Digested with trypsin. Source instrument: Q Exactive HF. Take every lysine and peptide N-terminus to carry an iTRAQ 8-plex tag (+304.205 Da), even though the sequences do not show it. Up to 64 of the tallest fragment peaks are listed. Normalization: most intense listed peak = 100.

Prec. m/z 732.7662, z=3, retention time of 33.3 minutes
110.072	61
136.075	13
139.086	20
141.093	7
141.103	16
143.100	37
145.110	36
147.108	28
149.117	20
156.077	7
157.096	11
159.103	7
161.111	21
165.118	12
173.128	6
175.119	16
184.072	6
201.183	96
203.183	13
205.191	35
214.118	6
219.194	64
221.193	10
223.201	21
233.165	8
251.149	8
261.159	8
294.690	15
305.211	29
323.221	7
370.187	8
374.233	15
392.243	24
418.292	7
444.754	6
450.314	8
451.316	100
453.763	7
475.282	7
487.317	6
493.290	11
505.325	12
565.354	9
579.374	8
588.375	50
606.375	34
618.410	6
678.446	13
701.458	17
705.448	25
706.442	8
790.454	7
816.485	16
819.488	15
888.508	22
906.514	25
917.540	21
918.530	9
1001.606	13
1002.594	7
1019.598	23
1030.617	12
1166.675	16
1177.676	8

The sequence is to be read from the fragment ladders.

The precursor's neutral mass is 2195.277 Da, given m/z 732.7662 and charge 3+.

y series, C-terminal end first, starting from the mass of water plus a proton (19.018):
y1 451.316: +432.298 = K(+304.21)
y2 588.375: +137.059 = H
y3 701.458: +113.083 = L/I
y4 816.485: +115.027 = D
y5 917.540: +101.055 = T
y6 1030.617: +113.077 = L/I
y7 1177.676: +147.059 = F
Subtracting the last y ion from MH+: 1018.61 = a gap of unknown composition

In the b series, reading runs from the N-terminus and begins at a proton (1.007):
b1 392.243: +391.236 = S with the terminal +304.21
b2 493.290: +101.047 = T
b3 606.375: +113.085 = L/I
b4 705.448: +99.073 = V
b5 819.488: +114.040 = N
b6 906.514: +87.026 = S
b7 1019.598: +113.084 = L/I
b8 1166.675: +147.077 = F

The peptide STLVNSLFLTDLHK is the match, with a theoretical mass of 2195.278 Da. The mass differences alone cannot distinguish L from I.

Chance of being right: 99%
Ions assigned:
110.072	imm. H
214.118	internal VN
233.165	internal LF-CO
251.149	internal LH
261.159	internal LF
294.690	y2++
305.211	cleaved tag
392.243	b1
451.316	y1
475.282	b2-H2O
493.290	b2
588.375	y2
606.375	b3
701.458	y3
705.448	b4
816.485	y4
819.488	b5
888.508	b6-H2O
906.514	b6
917.540	y5
1019.598	b7
1030.617	y6
1166.675	b8
1177.676	y7